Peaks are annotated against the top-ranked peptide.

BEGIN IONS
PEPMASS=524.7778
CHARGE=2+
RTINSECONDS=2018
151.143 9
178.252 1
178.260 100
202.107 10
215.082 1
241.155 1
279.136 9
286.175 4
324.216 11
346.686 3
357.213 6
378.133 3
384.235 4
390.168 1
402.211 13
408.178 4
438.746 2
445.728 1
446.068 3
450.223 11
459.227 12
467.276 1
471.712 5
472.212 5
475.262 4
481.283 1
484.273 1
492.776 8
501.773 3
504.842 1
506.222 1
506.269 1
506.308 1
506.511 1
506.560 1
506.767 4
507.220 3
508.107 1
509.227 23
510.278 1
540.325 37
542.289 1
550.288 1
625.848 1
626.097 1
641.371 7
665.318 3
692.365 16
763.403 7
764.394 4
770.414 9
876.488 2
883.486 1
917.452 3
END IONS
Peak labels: y2 = 279.136, internal VGVT = 357.213, internal TEM[Oxidation] = 378.133, b3 = 384.235, y3-H2O = 390.168, y3 = 408.178, b8-H2O^2+ = 450.223, b8^2+ = 459.227, p-CH4SO^2+ = 492.776, y4 = 509.227, b5 = 540.325, b6 = 641.371, y6 = 665.318, y7 = 764.394, b7 = 770.414, b8 = 917.452
Shortlist: {"RQVGVTEM[Oxidation]L": 0.99}
Modifications: oxidation on M8; Precursor mass error: +2.6 ppm; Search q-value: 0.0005; Protein match: Tubulin polyglutamylase complex subunit 1 (TPGS1, Q6ZTW0); Measured neutral mass: 1047.541 Da; Order not shown by the fragments: R1-Q2, G4-V5

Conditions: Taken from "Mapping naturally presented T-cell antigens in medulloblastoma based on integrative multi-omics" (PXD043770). The analysed material came from Homo sapiens. Tissue lysed in CHAPS buffer; HLA-I (W6/32) and HLA-II (Tü39/L243) immunoaffinity purification, TFA elution, ultrafiltration; some ZipTip C18 desalted, others direct injection; label-free DDA on Orbitrap Fusion Lumos. Sample conditions: material: brain tumor tissue; clinical group: medulloblastoma; extract: HLA class I immunoprecipitation (W6/32). Measurement was carried out with no protease digestion. Instrument used: Orbitrap Fusion Lumos. Fragmentation used: CID.